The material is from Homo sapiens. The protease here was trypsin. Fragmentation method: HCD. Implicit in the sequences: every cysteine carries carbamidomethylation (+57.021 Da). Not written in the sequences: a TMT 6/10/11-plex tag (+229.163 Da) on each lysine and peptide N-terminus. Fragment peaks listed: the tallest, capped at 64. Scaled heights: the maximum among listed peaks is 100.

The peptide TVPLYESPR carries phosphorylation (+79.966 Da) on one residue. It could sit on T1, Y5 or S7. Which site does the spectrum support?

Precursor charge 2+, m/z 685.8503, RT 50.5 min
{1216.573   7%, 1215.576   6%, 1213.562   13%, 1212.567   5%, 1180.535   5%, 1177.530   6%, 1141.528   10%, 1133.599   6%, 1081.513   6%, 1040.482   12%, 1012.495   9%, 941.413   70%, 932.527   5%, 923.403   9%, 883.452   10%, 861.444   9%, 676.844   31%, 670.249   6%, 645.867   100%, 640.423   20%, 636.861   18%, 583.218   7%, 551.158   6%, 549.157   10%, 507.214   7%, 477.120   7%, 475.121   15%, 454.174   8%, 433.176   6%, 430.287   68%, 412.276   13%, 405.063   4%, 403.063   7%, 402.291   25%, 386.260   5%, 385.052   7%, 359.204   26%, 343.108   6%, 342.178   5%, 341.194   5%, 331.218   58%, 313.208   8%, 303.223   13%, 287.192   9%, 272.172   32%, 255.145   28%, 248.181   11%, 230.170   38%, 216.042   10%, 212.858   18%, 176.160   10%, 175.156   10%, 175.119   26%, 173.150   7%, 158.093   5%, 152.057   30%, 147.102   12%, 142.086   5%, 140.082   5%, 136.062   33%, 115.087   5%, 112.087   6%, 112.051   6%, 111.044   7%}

The modified site is Y5, giving TVPLY(+79.97)ESPR. Fits Y5, not S7: y3 at 359.204, b5 at 883.452 and b6 at 1012.495. Agreement with b1 at 331.218, b2 at 430.287 and y7 at 941.413 is found for Y5 but not for T1.

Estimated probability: 99%
Peak identities: 175.119 (y1) | 272.172 (y2) | 359.204 (y3) | 941.413 (y7) | 1040.482 (y8) | 331.218 (b1) | 430.287 (b2) | 640.423 (b4) | 883.452 (b5) | 1012.495 (b6) | 158.093 (y1-NH3) | 255.145 (y2-NH3) | 341.194 (y3-H2O) | 342.178 (y3-NH3) | 923.403 (y7-H2O) | 412.276 (b2-H2O) | 1081.513 (b7-H2O) | 303.223 (a1) | 402.291 (a2) | 636.861 (p-H3PO4++) | 676.844 (p-H2O++) | 454.174 (internal-PLY(+79.97)) | 583.218 (internal-PLY(+79.97)E) | 670.249 (internal-PLY(+79.97)ES) | 112.087 (Imm-R-NH3) | 216.042 (Imm-Y(ph)) | 230.170 (tag ion)